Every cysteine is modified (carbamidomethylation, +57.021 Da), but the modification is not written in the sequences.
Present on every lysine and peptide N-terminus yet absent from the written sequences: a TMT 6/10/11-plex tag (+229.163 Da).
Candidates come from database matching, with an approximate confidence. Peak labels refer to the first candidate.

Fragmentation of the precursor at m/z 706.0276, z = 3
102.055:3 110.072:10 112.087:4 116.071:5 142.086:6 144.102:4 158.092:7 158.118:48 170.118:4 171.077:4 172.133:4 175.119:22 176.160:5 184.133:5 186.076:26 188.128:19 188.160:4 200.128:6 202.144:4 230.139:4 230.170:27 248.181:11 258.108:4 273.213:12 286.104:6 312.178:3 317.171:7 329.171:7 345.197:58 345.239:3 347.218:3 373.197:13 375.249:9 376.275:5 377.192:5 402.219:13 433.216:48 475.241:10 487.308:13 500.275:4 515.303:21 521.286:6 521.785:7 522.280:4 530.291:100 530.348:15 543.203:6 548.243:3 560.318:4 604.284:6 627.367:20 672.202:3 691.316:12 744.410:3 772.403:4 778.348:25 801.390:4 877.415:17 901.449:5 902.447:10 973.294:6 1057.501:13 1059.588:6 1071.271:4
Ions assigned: 112.087 Imm-R-NH3, 158.092 y1-NH3, 171.077 internal P[+15.9949]G, 175.119 y1, 230.170 cleaved tag, 258.108 internal P[+15.9949]GS, 286.104 internal P[+15.9949]GD, 345.197 b1, 402.219 b2, 433.216 y5, 487.308 a3, 515.303 b3, 521.286 y9-H2O^2, 521.785 y9-H2O^2 M+1, 530.291 y9^2, 543.203 internal P[+15.9949]GSP[+15.9949]GD, 548.243 y6, 627.367 internal DPGK, 744.410 a6, 772.403 b6, 801.390 y15^2, 1057.501 b9
Best match: DGIP[+15.9949]GSP[+15.9949]GDPGKDGGSGR [40%]
Measured neutral mass: 2115.061 Da

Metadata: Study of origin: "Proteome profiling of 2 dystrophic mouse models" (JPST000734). Sample species: Mus musculus. Conditions of this sample: strain: C57BL/6 background; material: tibialis anterior muscle; health: mixed: healthy and Duchenne muscular dystrophy models; time: 80 weeks of age; multiplexed genotypes: wild type, mdx, mdx52 (3 mice each); fraction: IEF fraction 21. The protease used was trypsin. Note that the data were acquired on Q Exactive with HCD fragmentation.